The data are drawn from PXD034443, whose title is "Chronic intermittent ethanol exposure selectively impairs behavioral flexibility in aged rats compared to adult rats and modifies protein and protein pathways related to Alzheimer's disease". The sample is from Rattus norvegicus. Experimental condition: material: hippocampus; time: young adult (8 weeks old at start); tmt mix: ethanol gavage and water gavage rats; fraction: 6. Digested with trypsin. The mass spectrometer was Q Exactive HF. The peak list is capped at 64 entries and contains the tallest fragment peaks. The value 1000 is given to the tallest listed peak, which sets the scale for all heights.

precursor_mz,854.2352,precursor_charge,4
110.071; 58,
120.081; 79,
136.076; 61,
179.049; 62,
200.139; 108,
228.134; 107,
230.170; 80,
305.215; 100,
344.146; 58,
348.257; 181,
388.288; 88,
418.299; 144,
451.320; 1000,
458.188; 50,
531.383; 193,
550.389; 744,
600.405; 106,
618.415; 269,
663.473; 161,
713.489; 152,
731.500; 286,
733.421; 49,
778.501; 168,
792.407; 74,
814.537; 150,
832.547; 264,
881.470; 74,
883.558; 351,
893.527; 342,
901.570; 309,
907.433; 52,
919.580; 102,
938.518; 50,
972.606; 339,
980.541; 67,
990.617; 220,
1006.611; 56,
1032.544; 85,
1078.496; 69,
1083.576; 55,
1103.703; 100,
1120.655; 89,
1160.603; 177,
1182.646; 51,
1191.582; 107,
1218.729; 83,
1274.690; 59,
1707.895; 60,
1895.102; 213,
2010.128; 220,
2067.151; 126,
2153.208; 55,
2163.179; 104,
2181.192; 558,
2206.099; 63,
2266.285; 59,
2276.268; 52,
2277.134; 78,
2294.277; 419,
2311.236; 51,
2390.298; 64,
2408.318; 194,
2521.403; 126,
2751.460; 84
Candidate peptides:
1) (tmtpro)-LISLTSALDEN(deam)K(tmtpro)DGNINIDDLVK(tmtpro)	65%
2) (tmtpro)-LISLTSALDENK(tmtpro)DGN(deam)INIDDLVK(tmtpro)	30%
Protein: Mitochondrial proton/calcium exchanger protein (Letm1, Q5XIN6) | Protein positions: 668-690 | Organism: Rattus norvegicus | Precursor neutral mass: 3412.912 Da
Ion assignments under the best match: 200.14: int. NI-CO, 228.13: int. NI, 305.22: intact tag, 344.15: int. IDD, 418.30: b1, 451.32: y1, 458.19: int. NIDD, 531.38: b2, 550.39: y2, 600.41: b3-H2O, 618.42: b3, 663.47: y3, 713.49: b4-H2O, 731.50: b4, 778.50: y4, 792.41: int. DEN(deam)K(tmtpro), 814.54: b5-H2O, 832.55: b5, 893.53: y5, 901.57: b6-H2O, 919.58: b6, 972.61: b7-H2O, 990.62: b7, 1006.61: y6, 1103.70: b8, 1120.66: y7, 1218.73: b9, 1895.10: b12, 2010.13: b13, 2067.15: b14, 2153.21: a15, 2163.18: b15-H2O, 2181.19: b15, 2266.29: a16, 2276.27: b16-H2O, 2294.28: b16, 2311.24: y15, 2390.30: b17-H2O, 2408.32: b17, 2521.40: b18, 2751.46: b20